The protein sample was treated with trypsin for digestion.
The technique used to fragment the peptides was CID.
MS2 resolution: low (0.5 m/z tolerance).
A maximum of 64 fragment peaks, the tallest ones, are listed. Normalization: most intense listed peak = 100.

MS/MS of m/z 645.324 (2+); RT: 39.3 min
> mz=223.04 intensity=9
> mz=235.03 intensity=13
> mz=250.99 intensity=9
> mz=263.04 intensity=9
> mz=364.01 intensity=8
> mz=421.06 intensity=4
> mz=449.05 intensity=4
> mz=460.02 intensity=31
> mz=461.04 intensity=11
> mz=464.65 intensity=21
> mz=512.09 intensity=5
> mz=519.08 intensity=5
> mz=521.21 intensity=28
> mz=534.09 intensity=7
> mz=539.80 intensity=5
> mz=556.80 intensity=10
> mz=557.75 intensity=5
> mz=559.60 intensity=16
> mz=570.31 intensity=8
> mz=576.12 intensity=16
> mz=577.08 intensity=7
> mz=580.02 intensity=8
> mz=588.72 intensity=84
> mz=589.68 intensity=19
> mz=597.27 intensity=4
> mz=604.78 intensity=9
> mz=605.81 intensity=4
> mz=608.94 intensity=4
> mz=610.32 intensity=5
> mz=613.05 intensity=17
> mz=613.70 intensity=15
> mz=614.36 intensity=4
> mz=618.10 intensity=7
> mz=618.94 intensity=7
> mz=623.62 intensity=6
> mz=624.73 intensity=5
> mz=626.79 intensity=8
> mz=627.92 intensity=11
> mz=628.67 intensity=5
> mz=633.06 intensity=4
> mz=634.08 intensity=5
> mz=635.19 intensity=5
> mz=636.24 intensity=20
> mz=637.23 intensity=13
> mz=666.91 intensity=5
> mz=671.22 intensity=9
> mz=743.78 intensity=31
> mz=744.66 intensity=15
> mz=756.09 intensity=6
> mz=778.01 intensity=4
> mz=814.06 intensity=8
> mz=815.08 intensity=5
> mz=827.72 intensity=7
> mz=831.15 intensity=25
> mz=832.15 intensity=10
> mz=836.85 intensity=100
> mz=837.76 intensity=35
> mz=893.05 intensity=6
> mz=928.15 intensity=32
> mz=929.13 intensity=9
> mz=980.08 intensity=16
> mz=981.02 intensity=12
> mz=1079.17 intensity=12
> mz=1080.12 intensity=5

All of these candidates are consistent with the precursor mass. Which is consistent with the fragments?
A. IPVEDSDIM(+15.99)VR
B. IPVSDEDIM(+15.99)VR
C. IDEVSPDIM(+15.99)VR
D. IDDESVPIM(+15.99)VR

B, that is, IPVSDEDIM(+15.99)VR.

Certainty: confident
Assignments: 588.72 is y(10)^2+, 636.24 is p-18^2+, 512.09 is b(5), 421.06 is y(3)